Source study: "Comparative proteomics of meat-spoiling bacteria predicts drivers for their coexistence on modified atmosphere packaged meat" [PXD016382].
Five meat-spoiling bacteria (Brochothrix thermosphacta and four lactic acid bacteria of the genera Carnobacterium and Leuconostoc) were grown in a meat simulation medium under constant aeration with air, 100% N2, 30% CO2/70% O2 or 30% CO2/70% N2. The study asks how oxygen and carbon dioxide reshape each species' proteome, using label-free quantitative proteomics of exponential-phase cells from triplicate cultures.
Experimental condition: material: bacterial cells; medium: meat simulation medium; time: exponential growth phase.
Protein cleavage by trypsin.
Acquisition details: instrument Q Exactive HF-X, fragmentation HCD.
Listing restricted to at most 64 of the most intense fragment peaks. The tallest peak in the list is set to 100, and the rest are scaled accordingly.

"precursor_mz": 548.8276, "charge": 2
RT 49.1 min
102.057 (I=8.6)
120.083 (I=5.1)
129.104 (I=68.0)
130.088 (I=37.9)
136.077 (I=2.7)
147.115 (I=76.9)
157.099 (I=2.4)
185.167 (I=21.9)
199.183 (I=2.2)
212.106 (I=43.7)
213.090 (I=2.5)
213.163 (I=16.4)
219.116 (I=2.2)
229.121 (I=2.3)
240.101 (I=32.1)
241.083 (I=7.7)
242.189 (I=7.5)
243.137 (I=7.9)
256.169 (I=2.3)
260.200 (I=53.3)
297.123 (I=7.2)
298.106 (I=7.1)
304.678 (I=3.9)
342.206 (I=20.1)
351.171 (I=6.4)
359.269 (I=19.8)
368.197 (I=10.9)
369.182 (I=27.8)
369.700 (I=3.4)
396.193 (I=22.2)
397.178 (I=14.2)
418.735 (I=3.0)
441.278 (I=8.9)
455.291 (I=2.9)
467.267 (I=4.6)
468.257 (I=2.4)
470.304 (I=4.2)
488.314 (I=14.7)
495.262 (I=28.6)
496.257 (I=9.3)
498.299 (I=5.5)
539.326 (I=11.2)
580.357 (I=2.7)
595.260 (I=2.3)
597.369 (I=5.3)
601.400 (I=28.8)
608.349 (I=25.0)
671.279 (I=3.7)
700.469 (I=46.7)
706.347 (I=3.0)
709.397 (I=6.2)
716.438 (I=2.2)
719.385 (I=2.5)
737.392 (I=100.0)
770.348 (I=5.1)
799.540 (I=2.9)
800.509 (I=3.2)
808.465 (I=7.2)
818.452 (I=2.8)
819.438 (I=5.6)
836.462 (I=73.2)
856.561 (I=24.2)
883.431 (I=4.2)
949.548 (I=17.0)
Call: [Gln->pyro-Glu]-QEGVVLEVIK
Est. probability: 90%
Modifications: cyclisation to pyroglutamate on the N-terminus
Precursor mass error: +21.0 ppm
Matched intensity: 48%
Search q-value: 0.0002
Stretches of unproven order: Q1-E2
Labelled peaks: y(1) 147.115; y(1)-H2O 129.104; y(2) 260.200; y(6) 700.469; y(1)-NH3 130.088; y(5) 601.400; a(4) 369.182; y(8) 856.561; VLE internal 342.206; y(3) 359.269; y(4) 488.314; b(4) 397.178; VVLE internal 441.278; imm. E 102.057; b(2) 241.083; y(2)-H2O 242.189; b(3) 298.106; b(8)-H2O 819.438; y(4)-H2O 470.304; y(7) 799.540; LEVI internal 455.291; a(2) 213.090; GVV internal 256.169